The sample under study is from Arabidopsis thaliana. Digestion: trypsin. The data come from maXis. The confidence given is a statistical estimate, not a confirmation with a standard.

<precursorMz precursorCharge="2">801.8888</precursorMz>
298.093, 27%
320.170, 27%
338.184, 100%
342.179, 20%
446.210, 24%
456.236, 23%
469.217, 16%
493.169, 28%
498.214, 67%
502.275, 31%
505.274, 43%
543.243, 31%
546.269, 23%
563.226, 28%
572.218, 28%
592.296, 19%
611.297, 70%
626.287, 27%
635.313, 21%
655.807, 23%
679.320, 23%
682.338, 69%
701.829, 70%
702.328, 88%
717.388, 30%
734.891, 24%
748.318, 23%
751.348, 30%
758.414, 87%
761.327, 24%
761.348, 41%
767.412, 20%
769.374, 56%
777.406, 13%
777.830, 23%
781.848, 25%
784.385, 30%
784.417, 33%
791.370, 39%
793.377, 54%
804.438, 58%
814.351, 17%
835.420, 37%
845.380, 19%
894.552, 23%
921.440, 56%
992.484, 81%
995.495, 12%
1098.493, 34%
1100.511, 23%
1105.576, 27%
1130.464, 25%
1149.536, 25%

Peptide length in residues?
15 amino acid residues.

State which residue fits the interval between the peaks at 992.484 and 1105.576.
A gap of 113.092 fits leucine or isoleucine (L/I), residue mass 113.084.

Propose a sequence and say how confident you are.
* SIHC(+57.02)IASGGQSPNFK	0.99

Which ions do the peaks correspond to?
320.170 b3-H2O; 338.184 b3; 498.214 b4; 505.274 y4; 611.297 b5; 682.338 b6; 701.829 y13²⁺; 702.328 y13²⁺ M+1; 751.348 b7-H2O; 769.374 b7; 793.377 precursor-NH3²⁺; 921.440 y9; 992.484 y10; 1098.493 b11; 1105.576 y11

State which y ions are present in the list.
y4, y9, y10, y11 and y13.

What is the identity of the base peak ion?
m/z: 338.184 | Ion: b3 | Description: the first 3 residues (SIH), charge 1+

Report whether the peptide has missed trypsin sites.
No site was missed.